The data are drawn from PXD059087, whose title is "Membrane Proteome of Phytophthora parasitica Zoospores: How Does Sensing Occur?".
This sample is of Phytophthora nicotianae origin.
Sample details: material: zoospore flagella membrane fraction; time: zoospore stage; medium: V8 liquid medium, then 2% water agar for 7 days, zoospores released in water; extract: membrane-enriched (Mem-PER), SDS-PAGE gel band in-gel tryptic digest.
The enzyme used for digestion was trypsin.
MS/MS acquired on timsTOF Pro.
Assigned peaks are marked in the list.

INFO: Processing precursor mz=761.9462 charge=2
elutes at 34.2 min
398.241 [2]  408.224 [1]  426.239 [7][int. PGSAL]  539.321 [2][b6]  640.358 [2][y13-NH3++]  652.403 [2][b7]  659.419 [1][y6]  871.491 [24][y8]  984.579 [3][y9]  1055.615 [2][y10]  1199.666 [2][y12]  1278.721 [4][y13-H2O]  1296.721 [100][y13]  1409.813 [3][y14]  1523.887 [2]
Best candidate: LLPGSALPDLTANIK 99%
Molecular formula: C69H119N17O21 | Matched intensity: 96% | Bond coverage: 7 of 14 | Taxon: Phytophthora nicotianae | Neutral mass: 1521.878 Da